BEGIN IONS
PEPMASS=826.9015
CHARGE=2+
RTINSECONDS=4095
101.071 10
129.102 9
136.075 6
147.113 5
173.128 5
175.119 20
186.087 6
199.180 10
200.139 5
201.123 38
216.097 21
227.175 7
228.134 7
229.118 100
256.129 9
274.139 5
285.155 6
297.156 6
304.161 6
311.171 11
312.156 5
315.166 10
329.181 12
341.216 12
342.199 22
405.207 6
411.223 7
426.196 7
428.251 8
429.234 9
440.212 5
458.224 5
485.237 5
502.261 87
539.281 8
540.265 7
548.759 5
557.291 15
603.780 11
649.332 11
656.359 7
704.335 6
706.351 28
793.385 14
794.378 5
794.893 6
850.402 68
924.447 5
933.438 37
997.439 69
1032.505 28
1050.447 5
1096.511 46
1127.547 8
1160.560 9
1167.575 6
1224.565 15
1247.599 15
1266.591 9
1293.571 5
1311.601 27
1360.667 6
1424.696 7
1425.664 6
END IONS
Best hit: VELSQVM[Oxidation]GSGFPTER, probability 0.99
Modifications: oxidation on M7 | Formula: C70H113N19O25S | Calculated mass: 1651.7876 Da | Precursor mass error: +0.5 ppm | Share of listed intensity explained: 83% | Cleavages seen: 13 of 14 | Protein: FAD-binding FR-type domain-containing protein (AXG93_3271s1280, A0A176VQE3) | Location: 187-201 | Precursor neutral mass: 1651.788 Da
Peak labels: immonium Q (101.07), y(1) (175.12), int QV-CO (200.14), a(2) (201.12), int SQ (216.10), int QV (228.13), b(2) (229.12), int SQV-H2O (297.16), y(2) (304.16), int LSQ-H2O (311.17), int SQV (315.17), int LSQ (329.18), b(3) (342.20), y(3) (405.21), b(4)-H2O (411.22), int LSQV (428.25), b(4) (429.23), int ELSQ (458.22), y(4)-NH3 (485.24), y(4) (502.26), b(5)-H2O (539.28), b(5)-NH3 (540.27), y(10)++ (548.76), b(5) (557.29), y(11)-H2O++ (603.78), y(5) (649.33), b(6) (656.36), y(13)-NH3++ (704.34), y(6) (706.35), y(7) (793.39), y(8) (850.40), y(9)-CH4SO (933.44), y(9) (997.44), y(10)-CH4SO (1032.51), y(10) (1096.51), y(11)-CH4SO (1160.56), y(11) (1224.57), y(12)-CH4SO (1247.60), y(12) (1311.60)

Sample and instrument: Source organism: Marchantia polymorpha. Conditions of this sample: run type: fraction series; material: thallus with rhizoids; pooled conditions: Tak-1, Tak-2, Mpfer-1, Mpmri-1; extract: strong cation exchange fractionation; fraction: SCX fraction 5. Digestion enzyme: trypsin. Instrument: Q Exactive Plus; fragmentation: HCD.